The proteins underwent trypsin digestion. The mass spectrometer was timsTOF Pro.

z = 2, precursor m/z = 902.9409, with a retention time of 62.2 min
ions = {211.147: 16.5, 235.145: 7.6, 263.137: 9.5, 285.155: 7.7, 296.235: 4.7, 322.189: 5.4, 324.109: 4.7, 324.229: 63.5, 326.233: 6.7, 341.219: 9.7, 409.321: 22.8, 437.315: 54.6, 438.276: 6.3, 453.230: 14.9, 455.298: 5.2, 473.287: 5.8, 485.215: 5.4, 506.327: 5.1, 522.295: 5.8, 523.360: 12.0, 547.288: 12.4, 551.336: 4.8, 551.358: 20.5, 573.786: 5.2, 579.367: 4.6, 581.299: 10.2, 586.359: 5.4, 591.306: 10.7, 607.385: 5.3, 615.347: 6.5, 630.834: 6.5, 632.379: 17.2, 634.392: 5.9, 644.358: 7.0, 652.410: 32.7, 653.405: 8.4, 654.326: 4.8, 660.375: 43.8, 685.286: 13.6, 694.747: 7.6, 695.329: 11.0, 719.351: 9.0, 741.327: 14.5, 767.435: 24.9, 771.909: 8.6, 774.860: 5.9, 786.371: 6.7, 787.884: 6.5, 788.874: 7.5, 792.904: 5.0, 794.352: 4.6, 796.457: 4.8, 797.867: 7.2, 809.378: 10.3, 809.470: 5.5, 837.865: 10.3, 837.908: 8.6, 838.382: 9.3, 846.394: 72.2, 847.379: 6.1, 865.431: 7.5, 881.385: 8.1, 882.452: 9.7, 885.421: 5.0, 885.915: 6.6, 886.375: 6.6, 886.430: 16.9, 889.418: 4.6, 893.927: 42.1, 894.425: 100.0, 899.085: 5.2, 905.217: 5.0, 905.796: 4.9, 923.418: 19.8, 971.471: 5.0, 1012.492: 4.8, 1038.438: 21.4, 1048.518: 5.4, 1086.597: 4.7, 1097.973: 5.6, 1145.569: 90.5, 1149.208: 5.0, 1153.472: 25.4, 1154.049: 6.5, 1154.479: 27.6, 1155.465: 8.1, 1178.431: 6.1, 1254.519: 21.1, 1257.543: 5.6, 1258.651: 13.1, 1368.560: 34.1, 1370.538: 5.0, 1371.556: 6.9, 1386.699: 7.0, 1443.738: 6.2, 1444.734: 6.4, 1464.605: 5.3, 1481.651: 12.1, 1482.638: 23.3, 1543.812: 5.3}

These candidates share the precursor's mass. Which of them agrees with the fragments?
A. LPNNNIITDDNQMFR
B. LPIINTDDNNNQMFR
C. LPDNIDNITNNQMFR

(B)
For the b and y ions, the match counts are 6 for A, 20 for B and 7 for C.

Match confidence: 0.99
Assignments: prec-17(2+) (894.425) | y14(2+) (846.394) | b3 (324.229) | b4 (437.315) | prec-18(2+) (893.927) | y11 (1368.560) | b6 (652.410) | y9 iso1 (1154.479) | y9 (1153.472) | b7 (767.435) | a4 (409.321) | y8 (1038.438) | y10 (1254.519) | b5 (551.358) | y7 (923.418) | b2 (211.147) | y3 (453.230) | y12(2+) (741.327) | y12 (1481.651) | a5 (523.360) | y5 (695.329) | y14-17(2+) (837.865) | y6 (809.378) | int IIN (341.219) | b8 (882.452) | y13-18(2+) (788.874) | b8-17 (865.431) | y13(2+) (797.867) | b6-18 (634.392) | y2 (322.189) | y12-17 (1464.605) | a3 (296.235)